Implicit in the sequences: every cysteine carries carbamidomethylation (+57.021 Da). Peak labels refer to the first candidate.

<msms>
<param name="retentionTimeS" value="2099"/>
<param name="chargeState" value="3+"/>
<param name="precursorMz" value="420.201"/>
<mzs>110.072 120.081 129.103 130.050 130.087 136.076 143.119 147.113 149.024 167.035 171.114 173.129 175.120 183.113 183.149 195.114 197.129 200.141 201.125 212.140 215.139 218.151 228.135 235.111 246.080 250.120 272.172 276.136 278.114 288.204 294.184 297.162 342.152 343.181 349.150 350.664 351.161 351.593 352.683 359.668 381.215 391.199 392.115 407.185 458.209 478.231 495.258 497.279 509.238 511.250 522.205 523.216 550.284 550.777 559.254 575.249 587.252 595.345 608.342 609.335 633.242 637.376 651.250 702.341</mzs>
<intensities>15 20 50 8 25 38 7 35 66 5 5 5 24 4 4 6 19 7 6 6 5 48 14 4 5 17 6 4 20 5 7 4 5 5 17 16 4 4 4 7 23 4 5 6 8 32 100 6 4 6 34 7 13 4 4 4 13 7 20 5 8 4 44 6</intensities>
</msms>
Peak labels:
129.103: y1-18
130.087: y1-17
136.076: imm. Y
147.113: y1
200.141: y2-18
201.125: y2-17
212.140: b2-64
218.151: y2
228.135: int. IN
235.111: int. YA
250.120: int. NY-28
276.136: b2
278.114: int. NY
343.181: b3-64
349.150: int. NYA
381.215: y3
391.199: int. INY
407.185: b3
458.209: b4-64
478.231: y4-17
495.258: y4
522.205: b4
587.252: b5-64
608.342: y5
633.242: b5-18
651.250: b5
Peptide matches:
* KM[Oxidation]MDEINYAK: 0.60
* KMM[Oxidation]DEINYAK: 0.40
Source protein: Stromal interaction molecule 2 (STIM2, Q9P246)
Location: 289-298
Species: Homo sapiens

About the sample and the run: The biological material was derived from Homo sapiens. Proteolytic enzyme: trypsin. Precursors were fragmented using HCD.